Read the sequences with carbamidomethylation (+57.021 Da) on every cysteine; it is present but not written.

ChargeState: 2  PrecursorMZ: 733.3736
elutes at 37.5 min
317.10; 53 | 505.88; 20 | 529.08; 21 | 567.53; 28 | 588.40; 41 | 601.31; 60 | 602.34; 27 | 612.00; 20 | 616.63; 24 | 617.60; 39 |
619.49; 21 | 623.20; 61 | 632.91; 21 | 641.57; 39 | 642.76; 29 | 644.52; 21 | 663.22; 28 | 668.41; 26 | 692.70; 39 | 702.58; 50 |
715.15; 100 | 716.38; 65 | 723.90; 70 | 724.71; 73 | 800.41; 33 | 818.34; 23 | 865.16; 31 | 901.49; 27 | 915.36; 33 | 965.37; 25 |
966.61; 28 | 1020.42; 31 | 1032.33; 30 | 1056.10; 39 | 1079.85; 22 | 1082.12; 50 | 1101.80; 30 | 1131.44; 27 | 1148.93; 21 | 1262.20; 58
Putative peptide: M(ox)SASMDLIGQVLGK (0.45); else MSASM(ox)DLIGQVLGK (0.45)
Marked peaks (first sequence): y3 317.10; b5-H2O 505.88; y6 601.31; y6 isotope 602.34; y12²⁺ 616.63; parent-H2O²⁺ 723.90; b8 865.16; b10-H2O 1032.33; b11-H2O 1131.44

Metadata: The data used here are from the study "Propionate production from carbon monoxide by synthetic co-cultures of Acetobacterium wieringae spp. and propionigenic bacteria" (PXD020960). Species listed for the study: Acetobacterium wieringae and Anaerotignum neopropionicum DSM 3847. Recorded for this sample: strain: Acetobacterium wieringae strain JM + Anaerotignum neopropionicum DSM 3847; material: cell pellet; treatment: carbon monoxide with 20 mM acetate; medium: basal medium with 1 mM formate, 0.1 g/L yeast extract, 20 mM acetate, CO/N2/CO2 (50:30:20) headspace; time: day 4; extract: SDS lysate, in-gel trypsin digest; fraction: gel slice 2. Digested with trypsin. Mass spectrometer: LTQ Orbitrap. Fragmentation method: CID. Fragment m/z values are accurate only to about 0.5.